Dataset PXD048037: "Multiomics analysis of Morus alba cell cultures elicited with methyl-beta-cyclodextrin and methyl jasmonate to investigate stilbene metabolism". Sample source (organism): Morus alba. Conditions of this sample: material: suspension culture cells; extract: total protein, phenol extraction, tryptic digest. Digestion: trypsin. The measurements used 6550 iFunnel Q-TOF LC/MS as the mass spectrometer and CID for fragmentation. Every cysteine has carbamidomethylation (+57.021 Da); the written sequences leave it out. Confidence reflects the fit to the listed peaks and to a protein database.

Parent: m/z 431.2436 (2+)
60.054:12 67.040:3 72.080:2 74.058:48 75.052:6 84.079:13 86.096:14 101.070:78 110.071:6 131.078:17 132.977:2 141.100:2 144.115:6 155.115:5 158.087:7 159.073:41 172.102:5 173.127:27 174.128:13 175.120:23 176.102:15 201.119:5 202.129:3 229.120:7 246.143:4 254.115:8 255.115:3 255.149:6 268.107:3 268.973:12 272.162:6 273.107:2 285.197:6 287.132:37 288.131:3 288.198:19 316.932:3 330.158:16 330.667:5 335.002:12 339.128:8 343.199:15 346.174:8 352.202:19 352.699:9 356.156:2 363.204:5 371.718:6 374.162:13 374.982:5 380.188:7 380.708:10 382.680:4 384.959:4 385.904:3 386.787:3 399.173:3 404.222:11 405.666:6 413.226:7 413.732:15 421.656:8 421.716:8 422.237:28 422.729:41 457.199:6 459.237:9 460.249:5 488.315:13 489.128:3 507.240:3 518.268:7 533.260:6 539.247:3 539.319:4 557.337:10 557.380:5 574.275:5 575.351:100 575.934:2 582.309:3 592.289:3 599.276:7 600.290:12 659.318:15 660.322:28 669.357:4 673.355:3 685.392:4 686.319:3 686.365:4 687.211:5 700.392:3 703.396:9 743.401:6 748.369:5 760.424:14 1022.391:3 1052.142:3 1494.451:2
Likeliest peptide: TGQSTVLR (firm, 99%)
Calculated monoisotopic mass: 860.4716 Da | Matched intensity: 53% | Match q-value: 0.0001 | Source protein: Leucine aminopeptidase 3 (L484_002874, W9RX96) | Neutral mass: 860.473 Da | Residues whose order the peaks leave open: T5-V6
Assignments: 72.080 = imm(V), 86.096 = imm(L/I), 101.070 = imm(Q), 131.078 = a2, 159.073 = b2, 173.127 = TV-CO internal, 175.120 = y1, 201.119 = TV internal, 287.132 = b3, 288.198 = y2, 343.199 = y6-H2O^2, 352.202 = y6^2, 356.156 = b4-H2O, 371.718 = y7-H2O^2, 374.162 = b4, 380.708 = y7^2, 422.237 = prec-H2O^2, 422.729 = prec-NH3^2, 457.199 = b5-H2O, 488.315 = y4, 557.337 = y5-H2O, 574.275 = b6, 575.351 = y5, 669.357 = b7-H2O, 685.392 = y6-H2O, 686.365 = y6-NH3, 703.396 = y6, 743.401 = y7-NH3, 760.424 = y7